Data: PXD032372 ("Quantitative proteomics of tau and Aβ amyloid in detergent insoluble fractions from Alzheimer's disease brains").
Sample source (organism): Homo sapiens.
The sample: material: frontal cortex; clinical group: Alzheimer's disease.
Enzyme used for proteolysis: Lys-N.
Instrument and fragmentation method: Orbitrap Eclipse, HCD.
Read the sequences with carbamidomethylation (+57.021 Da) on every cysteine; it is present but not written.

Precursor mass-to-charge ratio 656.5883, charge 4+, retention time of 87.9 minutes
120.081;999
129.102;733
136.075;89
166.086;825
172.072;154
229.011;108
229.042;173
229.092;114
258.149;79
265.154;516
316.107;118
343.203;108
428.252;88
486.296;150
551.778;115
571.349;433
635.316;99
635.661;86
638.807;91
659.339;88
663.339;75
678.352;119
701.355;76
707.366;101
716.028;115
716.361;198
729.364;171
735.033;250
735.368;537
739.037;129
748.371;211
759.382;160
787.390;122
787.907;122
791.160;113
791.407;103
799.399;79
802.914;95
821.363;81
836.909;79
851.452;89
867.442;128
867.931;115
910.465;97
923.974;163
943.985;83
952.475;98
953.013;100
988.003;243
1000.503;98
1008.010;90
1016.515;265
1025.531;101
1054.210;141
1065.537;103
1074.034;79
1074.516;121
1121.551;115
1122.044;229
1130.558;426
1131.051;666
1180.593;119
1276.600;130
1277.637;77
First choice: KVGELKDDDFEKISELGAGNGGVVF
P(correct): 99%
Theoretical neutral mass: 2622.3177 Da
Precursor mass error: +2.4 ppm
Matched intensity: 58%
Bond coverage: 14 of 24
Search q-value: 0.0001
Protein: Dual specificity mitogen-activated protein kinase kinase 1 (MAP2K1, Q02750)
Residues: 59-83
Organism: Homo sapiens
Observed mass: 2622.324 Da
Order not shown by the fragments: K1-V2, G3-D9, F10-E11, K12-S14
Fragment matches: {"imm(F)": 120.081, "y1": 166.086, "int. GN": 172.072, "int. GNG": 229.092, "y2": 265.154, "int. GELK": 428.252, "b17^3": 635.316, "b11^2": 638.807, "b20^3": 716.028, "b20^3 13C": 716.361, "b21^3": 735.033, "b21^3 13C": 735.368, "y23^3": 799.399, "b14^2": 802.914, "b15^2": 867.442, "b16^2": 923.974, "b17-NH3^2": 943.985, "b17^2": 952.475, "b18^2": 988.003, "b9": 1000.503, "b19-NH3^2": 1008.010, "b19^2": 1016.515, "b22-H2O^2": 1121.551, "b22-NH3^2": 1122.044, "b22^2": 1130.558, "b22^2 13C": 1131.051, "b11": 1276.600}